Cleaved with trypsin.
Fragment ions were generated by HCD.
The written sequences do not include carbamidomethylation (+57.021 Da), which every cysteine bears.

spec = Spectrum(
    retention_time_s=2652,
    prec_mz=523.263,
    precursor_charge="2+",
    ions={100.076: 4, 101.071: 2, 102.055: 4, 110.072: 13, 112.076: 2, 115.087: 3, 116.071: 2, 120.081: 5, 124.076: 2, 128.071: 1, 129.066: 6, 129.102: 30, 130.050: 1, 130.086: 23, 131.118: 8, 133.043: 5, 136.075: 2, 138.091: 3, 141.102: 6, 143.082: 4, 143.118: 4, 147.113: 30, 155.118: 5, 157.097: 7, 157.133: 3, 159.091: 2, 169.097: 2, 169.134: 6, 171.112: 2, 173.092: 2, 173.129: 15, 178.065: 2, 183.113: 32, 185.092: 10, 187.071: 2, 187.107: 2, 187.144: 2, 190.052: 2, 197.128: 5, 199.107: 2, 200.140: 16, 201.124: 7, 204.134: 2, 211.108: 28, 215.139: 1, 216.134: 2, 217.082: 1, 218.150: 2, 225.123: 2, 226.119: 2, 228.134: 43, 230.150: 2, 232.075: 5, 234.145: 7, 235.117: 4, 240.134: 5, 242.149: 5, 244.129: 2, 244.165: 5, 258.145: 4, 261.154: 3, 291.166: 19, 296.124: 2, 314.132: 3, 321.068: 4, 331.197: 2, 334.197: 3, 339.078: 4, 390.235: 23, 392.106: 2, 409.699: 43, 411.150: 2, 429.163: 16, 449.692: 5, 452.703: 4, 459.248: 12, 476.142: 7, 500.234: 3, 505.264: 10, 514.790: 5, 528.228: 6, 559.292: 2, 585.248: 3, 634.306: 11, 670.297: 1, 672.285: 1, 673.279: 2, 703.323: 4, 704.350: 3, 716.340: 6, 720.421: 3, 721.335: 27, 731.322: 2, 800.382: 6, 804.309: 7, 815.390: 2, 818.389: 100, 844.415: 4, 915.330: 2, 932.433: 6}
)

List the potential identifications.
INPSEDVGSK (secure, 99%)

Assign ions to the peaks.
102.055 immonium E; 129.102 y1-H2O; 130.086 y1-NH3; 147.113 y1; 157.097 int VG; 185.092 int PS; 200.140 a2; 211.108 b2-NH3; 216.134 y2-H2O; 217.082 int SE; 228.134 b2; 234.145 y2; 244.129 y5-H2O++; 291.166 y3; 390.235 y4; 409.699 y8++; 429.163 int PSED; 505.264 y5; 528.228 int PSEDV; 585.248 int PSEDVG; 634.306 y6; 703.323 y7-H2O; 721.335 y7; 800.382 y8-H2O; 818.389 y8; 932.433 y9

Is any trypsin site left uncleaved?
There are none.

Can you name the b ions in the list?
b2.